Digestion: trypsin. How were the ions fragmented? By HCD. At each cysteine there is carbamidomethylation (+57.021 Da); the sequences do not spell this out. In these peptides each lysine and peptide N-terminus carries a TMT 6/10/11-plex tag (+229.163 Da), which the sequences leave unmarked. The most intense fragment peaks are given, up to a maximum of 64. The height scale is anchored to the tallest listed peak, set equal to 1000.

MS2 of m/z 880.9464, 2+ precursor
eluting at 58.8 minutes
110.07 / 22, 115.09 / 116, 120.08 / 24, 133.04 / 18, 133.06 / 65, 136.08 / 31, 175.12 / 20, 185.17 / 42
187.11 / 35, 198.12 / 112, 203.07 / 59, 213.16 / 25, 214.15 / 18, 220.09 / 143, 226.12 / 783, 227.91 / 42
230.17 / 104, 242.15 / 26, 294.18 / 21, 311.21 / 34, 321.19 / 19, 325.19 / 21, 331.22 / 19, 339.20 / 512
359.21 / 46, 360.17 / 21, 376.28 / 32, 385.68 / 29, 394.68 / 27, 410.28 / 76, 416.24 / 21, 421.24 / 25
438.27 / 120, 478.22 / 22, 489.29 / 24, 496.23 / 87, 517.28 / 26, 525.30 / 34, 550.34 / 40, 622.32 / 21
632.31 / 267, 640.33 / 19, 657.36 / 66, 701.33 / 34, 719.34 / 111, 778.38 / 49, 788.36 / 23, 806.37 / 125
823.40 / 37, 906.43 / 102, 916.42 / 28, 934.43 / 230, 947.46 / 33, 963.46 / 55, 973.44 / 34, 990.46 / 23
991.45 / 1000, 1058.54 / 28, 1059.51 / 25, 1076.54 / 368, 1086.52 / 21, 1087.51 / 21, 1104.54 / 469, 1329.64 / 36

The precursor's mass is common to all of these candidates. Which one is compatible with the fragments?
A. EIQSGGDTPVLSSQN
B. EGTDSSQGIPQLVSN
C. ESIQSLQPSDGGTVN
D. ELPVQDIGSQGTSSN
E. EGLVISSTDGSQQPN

B, EGTDSSQGIPQLVSN.

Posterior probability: 99%
Peak annotations: 133.06: y1; 220.09: y2; 657.36: y6; 359.21: b1; 416.24: b2; 517.28: b3; 632.31: b4; 719.34: b5; 806.37: b6; 934.43: b7; 991.45: b8; 1104.54: b9; 1329.64: b11; 203.07: y2-NH3; 640.33: y6-NH3; 701.33: b5-H2O; 788.36: b6-H2O; 916.42: b7-H2O; 973.44: b8-H2O; 1086.52: b9-H2O; 1087.51: b9-NH3; 331.22: a1; 489.29: a3; 778.38: a6; 906.43: a7; 963.46: a8; 1076.54: a9; 185.17: internal LV-CO; 187.11: internal VS; 198.12: internal PQ-CO; 213.16: internal LV; 214.15: internal QL-CO; 226.12: internal PQ; 242.15: internal QL; 339.20: internal IPQ; 438.27: internal PQLV; 525.30: internal PQLVS; 230.17: tag ion